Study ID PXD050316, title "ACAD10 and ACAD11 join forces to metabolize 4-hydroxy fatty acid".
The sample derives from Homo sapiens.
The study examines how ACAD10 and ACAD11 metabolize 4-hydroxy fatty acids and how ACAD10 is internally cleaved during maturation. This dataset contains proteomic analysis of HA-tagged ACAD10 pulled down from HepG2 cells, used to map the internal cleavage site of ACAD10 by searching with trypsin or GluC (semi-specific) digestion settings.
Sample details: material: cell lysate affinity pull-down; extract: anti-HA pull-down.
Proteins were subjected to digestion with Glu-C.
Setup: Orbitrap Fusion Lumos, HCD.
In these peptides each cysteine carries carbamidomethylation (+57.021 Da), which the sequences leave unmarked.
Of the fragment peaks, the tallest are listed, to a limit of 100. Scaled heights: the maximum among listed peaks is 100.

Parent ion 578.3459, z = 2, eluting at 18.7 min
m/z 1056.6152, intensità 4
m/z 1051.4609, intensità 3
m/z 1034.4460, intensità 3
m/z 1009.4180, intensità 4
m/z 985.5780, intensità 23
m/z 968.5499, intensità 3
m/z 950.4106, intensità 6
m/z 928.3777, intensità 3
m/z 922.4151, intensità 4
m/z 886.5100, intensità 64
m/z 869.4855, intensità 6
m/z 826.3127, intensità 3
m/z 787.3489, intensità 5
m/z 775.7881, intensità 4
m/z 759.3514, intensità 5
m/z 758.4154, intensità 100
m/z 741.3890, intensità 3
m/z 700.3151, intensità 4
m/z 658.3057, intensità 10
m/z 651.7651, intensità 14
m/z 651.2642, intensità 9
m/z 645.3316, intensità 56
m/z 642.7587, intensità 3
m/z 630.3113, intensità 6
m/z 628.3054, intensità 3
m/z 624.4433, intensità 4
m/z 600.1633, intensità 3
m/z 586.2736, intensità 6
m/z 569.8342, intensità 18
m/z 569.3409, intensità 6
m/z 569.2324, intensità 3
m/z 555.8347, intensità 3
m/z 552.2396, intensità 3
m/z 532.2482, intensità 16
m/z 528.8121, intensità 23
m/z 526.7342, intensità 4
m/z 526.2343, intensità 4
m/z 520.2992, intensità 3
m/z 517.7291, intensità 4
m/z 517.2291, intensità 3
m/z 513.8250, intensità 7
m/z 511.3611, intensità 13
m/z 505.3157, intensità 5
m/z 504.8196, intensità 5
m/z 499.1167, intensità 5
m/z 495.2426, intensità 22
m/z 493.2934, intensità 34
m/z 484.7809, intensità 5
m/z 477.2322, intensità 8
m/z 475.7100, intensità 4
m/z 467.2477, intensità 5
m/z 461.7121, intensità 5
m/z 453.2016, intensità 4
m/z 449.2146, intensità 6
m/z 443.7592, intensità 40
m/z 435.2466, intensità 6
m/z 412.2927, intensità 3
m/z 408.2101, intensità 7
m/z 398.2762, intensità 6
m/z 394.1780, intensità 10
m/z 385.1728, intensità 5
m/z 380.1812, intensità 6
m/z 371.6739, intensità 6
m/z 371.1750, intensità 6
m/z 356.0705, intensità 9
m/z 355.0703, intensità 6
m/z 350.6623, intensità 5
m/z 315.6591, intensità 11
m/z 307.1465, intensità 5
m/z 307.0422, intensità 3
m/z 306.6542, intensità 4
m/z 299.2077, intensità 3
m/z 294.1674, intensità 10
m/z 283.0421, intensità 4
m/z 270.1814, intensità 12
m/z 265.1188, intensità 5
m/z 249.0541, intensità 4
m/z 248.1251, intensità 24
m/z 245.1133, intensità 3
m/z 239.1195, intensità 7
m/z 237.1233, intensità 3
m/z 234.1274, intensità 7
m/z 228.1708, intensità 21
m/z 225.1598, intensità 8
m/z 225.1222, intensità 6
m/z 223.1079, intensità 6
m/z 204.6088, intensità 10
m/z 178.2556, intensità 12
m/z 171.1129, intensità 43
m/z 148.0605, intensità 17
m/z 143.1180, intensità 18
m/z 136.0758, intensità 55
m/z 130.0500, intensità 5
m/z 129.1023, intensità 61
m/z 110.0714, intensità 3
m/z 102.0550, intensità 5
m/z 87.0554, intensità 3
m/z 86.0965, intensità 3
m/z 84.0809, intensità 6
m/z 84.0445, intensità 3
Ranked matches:
1) VAVKIIRNNE: 0.99
Modified residues: none
Monoisotopic mass: 1154.6772 Da
Precursor mass error: +0.1 ppm
Intensity explained: 54%
Bonds covered: 7 of 9
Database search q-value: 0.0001
Taxon: Homo sapiens
Residues the ladder does not order: R7-N9
Fragment assignments:
mz,ion
84.04,immonium E-H2O
84.08,immonium K-NH3
86.10,immonium L/I
87.06,immonium N
102.06,immonium E
130.05,y(1)-H2O
143.12,a(2)
148.06,y(1)
171.11,b(2)
228.17,internal VK
270.18,b(3)
299.21,internal AVK
398.28,b(4)
412.29,internal AVKI
435.25,y(7)-NH3 2+
443.76,y(7) 2+
484.78,y(8)-NH3 2+
493.29,y(8) 2+
504.82,b(9) 2+
511.36,b(5)
520.30,y(9)-NH3 2+
528.81,y(9) 2+
532.25,y(4)
569.34,parent-H2O 2+
569.83,parent-NH3 2+
624.44,b(6)
628.31,y(5)-NH3
645.33,y(5)
741.39,y(6)-NH3
758.42,y(6)
869.49,y(7)-NH3
886.51,y(7)
968.55,y(8)-NH3
985.58,y(8)
1056.62,y(9)